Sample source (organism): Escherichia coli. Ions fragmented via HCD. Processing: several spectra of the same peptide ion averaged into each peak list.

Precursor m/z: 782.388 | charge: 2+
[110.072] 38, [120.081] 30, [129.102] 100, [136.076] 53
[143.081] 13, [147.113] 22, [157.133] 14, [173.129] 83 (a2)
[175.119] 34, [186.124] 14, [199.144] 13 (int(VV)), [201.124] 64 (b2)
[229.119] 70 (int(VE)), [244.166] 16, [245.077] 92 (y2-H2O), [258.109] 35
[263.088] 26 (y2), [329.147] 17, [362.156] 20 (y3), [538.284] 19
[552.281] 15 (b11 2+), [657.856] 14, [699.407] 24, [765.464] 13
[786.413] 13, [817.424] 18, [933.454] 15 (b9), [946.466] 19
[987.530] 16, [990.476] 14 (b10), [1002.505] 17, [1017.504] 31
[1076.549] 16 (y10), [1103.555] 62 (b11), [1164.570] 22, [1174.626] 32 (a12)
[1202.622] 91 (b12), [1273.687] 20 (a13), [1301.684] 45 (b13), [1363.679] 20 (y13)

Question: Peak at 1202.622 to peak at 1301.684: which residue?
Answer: Between the peaks lies a gap of 99.062, matching valine (V), for which the residue mass is 99.068.

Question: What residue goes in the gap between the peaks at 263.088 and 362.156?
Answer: The separation is 99.068, consistent with valine (V) at residue mass 99.068.

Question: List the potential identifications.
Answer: {"SIEGTARSMGLVVED": 0.99}

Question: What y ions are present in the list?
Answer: y2, y3, y10 and y13.

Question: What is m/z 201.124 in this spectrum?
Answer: At m/z 201.124 the ion is b2, which denotes the first 2 residues (SI), charge 1+.

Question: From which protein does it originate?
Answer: Large ribosomal subunit protein uL11 (rplK, P0A7J7), residues 128 to 142.